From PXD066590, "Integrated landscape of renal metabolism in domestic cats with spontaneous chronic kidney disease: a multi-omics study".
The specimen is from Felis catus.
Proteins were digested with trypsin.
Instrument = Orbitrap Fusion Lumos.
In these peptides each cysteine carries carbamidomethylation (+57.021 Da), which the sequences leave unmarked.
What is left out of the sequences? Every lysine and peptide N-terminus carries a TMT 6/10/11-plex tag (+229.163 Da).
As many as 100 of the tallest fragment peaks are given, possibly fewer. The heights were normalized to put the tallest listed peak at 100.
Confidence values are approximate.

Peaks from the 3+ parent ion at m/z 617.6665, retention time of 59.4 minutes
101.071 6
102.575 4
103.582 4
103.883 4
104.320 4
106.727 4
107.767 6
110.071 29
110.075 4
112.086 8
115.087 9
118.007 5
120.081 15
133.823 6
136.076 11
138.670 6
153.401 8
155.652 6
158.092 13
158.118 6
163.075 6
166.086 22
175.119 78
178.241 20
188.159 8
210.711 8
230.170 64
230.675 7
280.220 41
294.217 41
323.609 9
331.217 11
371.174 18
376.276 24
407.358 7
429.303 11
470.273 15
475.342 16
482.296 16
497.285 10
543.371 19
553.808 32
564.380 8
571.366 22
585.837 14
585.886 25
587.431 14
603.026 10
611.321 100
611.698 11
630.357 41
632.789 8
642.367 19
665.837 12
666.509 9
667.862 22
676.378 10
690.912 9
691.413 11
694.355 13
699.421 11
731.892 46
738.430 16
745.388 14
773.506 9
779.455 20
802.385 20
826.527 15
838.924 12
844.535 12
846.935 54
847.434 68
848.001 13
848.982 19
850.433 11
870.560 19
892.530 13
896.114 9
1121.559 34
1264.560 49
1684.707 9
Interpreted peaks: 175.12 y1, 630.36 y5, 745.39 y6, 1264.56 y10, 632.79 y10 2+, 587.43 b1, 294.22 b1 2+, 553.81 b5 2+, 611.32 b6 2+, 667.86 b7 2+, 731.89 b8 2+, 158.09 y1-NH3, 101.07 Q immonium, 112.09 R-NH3 immonium, 120.08 F immonium, 230.17 cleaved tag
Proposed peptide: KPCFDDLQVDR, probability 99%
Modified residues: only the fixed ones | Calculated mass: 1849.9762 Da | Protein match: Albumin domain-containing protein (LOC101095098, A0ABI7XF01) | Species: Felis catus | Observed mass: 1849.978 Da | Order taken from the database: P2-D5, V9-D10
Probably mixed in: TIVITSHPGQIVK [z=3] - 376.28 y1, 475.34 y2, 543.37 b3, 773.51 y5, 844.54 b6, 870.56 y6